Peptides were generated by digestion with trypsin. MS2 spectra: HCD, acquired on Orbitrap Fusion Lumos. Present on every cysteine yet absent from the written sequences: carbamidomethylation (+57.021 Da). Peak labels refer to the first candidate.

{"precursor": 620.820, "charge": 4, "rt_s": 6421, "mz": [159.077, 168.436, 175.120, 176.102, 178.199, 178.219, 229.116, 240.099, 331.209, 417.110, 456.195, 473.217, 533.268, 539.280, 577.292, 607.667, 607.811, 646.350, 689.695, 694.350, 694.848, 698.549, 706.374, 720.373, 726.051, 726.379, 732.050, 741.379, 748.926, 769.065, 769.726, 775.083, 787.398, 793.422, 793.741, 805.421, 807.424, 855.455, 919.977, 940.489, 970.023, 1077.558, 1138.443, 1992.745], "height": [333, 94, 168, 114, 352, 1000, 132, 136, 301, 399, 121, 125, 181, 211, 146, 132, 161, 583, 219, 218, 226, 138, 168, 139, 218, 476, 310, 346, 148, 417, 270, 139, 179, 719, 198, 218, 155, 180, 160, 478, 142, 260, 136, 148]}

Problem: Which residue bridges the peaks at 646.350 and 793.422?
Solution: Observed 147.072, residue mass 147.068, matched to phenylalanine (F).

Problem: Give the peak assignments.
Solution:
y1: 175.12
y3: 331.21
y5: 533.27
y6: 646.35
y7: 793.42
y8: 940.49
y9: 1077.56
y9^2: 539.28
y13^2: 741.38
y14^2: 805.42
y19^3: 732.05
y21^3: 793.74
b2: 159.08

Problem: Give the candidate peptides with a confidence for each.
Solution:
* TGQQEVEVKAAVYHFFISDGVR (secure, 99%)

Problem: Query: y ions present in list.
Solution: y1, y3, y5, y6, y7, y8, y9, y13, y14, y19 and y21.

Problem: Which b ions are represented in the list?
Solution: b2.